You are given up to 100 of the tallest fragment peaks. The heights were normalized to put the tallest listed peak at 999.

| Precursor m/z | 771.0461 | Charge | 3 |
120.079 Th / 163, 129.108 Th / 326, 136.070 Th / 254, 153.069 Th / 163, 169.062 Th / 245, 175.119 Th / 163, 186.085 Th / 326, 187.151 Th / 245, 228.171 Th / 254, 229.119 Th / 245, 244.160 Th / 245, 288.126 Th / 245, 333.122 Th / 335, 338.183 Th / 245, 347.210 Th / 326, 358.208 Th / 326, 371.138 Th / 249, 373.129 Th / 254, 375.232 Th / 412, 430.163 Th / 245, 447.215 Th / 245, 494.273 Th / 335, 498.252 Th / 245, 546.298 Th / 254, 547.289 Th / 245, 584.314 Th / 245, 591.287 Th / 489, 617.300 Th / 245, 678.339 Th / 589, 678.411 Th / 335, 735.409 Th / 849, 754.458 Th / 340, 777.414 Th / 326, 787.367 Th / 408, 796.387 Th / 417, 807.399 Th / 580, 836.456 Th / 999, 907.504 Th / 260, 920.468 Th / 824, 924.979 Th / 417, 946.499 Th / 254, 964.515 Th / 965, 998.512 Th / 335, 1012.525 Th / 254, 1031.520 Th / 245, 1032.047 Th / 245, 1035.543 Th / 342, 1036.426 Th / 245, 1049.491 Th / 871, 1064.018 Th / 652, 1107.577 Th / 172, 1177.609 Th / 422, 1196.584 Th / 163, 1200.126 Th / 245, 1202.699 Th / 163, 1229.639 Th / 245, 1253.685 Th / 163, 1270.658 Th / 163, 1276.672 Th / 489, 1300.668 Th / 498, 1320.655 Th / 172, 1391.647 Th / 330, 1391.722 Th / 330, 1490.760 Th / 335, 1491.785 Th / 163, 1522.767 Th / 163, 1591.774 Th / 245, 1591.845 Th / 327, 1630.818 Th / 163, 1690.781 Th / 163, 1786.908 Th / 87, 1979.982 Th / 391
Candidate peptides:
  AFVEVNEEGTEAAGATGAIFATR | 0.99
Elemental formula: C100H155N27O36
Calculated mass: 2310.1128 Da
Error: +1.6 ppm
Matched intensity: 22%
Backbone bonds with an ion: 11 of 22
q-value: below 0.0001
Observed mass: 2310.116 Da
Stretches of unproven order: A1-E4, N6-E7, E8-A12, G17-I19, A21-T22
Identified fragments:
120.079 → Imm-F
175.119 → y(1)
347.210 → y(3)
447.215 → b(4)
494.273 → y(4)
546.298 → b(5)
735.409 → y(7)
836.456 → y(8)
907.504 → y(9)
946.499 → y(10)-H2O
964.515 → y(10)
1035.543 → y(11)
1522.767 → y(16)

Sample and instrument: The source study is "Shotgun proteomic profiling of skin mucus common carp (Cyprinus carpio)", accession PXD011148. The sample analysed here came from Cyprinus carpio. Recorded for this sample: material: skin mucus; treatment: Ichthyophthirius multifiliis exposure by cohabitation; time: 1 day post-exposure; group: exposed 1 day. The peptides come from proteins digested with trypsin. Acquisition was done on TripleTOF 5600.